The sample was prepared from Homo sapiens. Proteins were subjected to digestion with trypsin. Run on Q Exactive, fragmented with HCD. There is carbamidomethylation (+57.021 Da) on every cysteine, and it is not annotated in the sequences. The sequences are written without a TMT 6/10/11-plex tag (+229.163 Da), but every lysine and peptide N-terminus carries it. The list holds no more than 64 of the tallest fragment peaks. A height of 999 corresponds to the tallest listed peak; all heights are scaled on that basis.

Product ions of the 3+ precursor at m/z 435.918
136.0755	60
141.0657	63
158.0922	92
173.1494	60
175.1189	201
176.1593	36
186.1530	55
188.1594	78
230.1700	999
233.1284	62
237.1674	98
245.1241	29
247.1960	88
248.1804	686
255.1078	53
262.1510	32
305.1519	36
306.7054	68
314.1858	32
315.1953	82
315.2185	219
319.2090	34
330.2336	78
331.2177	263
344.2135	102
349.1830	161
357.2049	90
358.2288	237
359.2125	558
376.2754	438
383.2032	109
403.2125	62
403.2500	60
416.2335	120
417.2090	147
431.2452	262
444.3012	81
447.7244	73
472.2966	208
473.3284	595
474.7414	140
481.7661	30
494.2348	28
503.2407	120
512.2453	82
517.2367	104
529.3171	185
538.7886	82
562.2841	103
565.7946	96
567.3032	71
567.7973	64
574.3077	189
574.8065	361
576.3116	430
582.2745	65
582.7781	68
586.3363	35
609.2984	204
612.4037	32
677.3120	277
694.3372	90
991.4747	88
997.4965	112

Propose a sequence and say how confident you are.
NSMDRPK, firm, 99%

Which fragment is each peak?
intact tag (230.1700), y2²⁺ (237.1674), y3-NH3²⁺ (306.7054), y3²⁺ (315.2185), b1 (344.2135), y1 (376.2754), a2 (403.2500), b5²⁺ (417.2090), b2 (431.2452), y2 (473.3284), y6²⁺ (481.7661), b3 (562.2841), y3-NH3 (612.4037), b4 (677.3120)

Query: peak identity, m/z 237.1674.
What appears at m/z 237.1674 is y2²⁺, namely the last 2 residues (PK), charge 2+.

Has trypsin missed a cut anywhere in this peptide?
None present.

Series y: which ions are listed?
y1, y2, y3 and y6.